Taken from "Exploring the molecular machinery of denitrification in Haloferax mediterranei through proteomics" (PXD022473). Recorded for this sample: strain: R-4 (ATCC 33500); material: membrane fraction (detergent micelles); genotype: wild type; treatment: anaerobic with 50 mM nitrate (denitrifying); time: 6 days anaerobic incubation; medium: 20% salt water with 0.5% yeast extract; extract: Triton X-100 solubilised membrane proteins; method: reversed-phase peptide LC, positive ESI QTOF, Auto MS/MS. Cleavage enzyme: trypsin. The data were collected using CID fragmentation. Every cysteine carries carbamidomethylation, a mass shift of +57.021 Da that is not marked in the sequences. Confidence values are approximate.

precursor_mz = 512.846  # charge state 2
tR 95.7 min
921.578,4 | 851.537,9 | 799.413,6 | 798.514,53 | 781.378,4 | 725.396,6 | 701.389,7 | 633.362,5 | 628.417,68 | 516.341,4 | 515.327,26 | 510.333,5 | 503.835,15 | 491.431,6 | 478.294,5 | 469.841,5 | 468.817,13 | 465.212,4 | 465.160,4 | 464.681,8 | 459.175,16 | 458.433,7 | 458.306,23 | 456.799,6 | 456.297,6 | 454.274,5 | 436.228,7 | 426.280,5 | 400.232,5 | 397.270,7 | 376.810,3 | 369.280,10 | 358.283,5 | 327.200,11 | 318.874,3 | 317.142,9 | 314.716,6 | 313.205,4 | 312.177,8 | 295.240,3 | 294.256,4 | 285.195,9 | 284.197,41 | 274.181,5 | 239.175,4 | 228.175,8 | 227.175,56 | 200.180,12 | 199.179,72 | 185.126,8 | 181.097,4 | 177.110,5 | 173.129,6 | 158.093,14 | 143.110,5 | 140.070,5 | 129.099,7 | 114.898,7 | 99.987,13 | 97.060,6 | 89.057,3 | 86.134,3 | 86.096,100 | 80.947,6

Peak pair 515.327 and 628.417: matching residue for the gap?
The distance between the peaks is 113.090, which fits the residue mass of leucine or isoleucine (L/I), 113.084.

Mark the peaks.
| m/z | ion |
|---|---|
| 458.306 | y(4) |
| 515.327 | y(5) +G |
| 628.417 | y(6) +L |
| 314.716 | y(6)^2+ |
| 798.514 | y(8) +GI |
| 456.297 | y(9)^2+ +L |
| 227.175 | b(2) +LL |
| 284.197 | b(3) +G |
| 158.093 | y(1)-17 |
| 199.179 | a(2) |
| 503.835 | precursor-18^2+ |
| 185.126 | internal-LA |
| 86.096 | imm L/I |
| 200.180 | a(2) isotope |
| 456.799 | y(9)^2+ isotope |

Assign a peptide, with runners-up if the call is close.
* LLGILGLAVR (prob. 98%)

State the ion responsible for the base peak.
Identity of m/z 86.096: imm L/I - the immonium ion of leucine or isoleucine.

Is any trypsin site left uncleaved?
None.

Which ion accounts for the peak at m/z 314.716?
mz=314.716; ion=y(6)^2+; description=the last 6 residues (LGLAVR), charge 2+

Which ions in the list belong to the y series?
y4, y5, y6, y8 and y9.